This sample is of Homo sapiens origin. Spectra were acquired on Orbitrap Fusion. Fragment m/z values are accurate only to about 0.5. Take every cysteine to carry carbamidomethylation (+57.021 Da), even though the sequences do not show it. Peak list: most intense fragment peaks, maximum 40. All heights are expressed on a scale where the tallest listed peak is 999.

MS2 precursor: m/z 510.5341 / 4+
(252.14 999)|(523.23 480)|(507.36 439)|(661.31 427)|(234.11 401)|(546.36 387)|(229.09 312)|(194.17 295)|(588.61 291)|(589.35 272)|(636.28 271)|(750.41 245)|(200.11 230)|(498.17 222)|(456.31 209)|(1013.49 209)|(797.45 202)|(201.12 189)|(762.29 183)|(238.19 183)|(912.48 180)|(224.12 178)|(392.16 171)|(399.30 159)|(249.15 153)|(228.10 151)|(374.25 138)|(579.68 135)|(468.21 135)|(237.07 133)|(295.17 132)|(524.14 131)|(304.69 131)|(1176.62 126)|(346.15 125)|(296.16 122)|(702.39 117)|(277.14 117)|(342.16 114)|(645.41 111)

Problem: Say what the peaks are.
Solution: {"y2+ +PK[Label:13C(6)15N(2)]": 252.14, "y5+ +TGK[Label:13C(6)15N(2)]": 546.36, "y6+ +D": 661.31, "y7+ +K[Label:13C(6)15N(2)]": 797.45, "y7++": 399.30, "y8+ +D": 912.48, "y9+ +T": 1013.49, "y9++": 507.36, "y10+ +Y": 1176.62, "y10++": 588.61, "y11++ +L": 645.41, "y12++ +N": 702.39, "b3+ +TGK[Label:13C(6)15N(2)]": 295.17, "b4+ +P": 392.16, "b5+ +M": 523.23, "b6+ +I": 636.28, "b7+ +N": 750.41, "y2-H2O+": 234.11, "b3-H2O+": 277.14, "b4-H2O+": 374.25, "b5+ 13C": 524.14}

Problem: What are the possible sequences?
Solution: TGK[Label:13C(6)15N(2)]PMINLYTDK[Label:13C(6)15N(2)]DTGK[Label:13C(6)15N(2)]PK[Label:13C(6)15N(2)], probability 0.99